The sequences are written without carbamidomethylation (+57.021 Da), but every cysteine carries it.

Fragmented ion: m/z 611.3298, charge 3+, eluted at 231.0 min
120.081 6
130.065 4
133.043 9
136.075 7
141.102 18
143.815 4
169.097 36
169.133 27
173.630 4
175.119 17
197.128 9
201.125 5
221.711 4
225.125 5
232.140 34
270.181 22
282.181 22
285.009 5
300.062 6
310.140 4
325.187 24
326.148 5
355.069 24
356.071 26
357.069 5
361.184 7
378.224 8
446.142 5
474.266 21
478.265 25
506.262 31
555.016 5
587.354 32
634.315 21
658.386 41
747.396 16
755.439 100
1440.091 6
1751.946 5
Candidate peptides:
1) (pyro)-QPTPVQLGCIPAILEGR - 99%
Mods: cyclisation to pyroglutamate on the N-terminus | Calculated monoisotopic mass: 1830.9662 Da | Matched intensity: 76% | Protein's organism: Homo sapiens
Interpreted peaks:
- Imm-C(cam), 133.043
- int PA-CO, 141.102
- int PA, 169.097
- int PV-CO, 169.133
- y1, 175.119
- int PV, 197.128
- y2, 232.140
- int IPA, 282.181
- b3, 310.140
- int PVQ, 325.187
- y3, 361.184
- y7 2+, 378.224
- y4, 474.266
- a5, 478.265
- b5, 506.262
- y5, 587.354
- b6, 634.315
- y6, 658.386
- b7, 747.396
- y7, 755.439

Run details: The sample analysed here came from Homo sapiens. The sample: strain: HUVEC (primary human umbilical vein endothelial cells); material: endothelial cells; treatment: interleukin 1-beta; extract: nuclear protein fraction; method: label-free DDA, Q Exactive. The digestion used trypsin. The fragmentation method was HCD.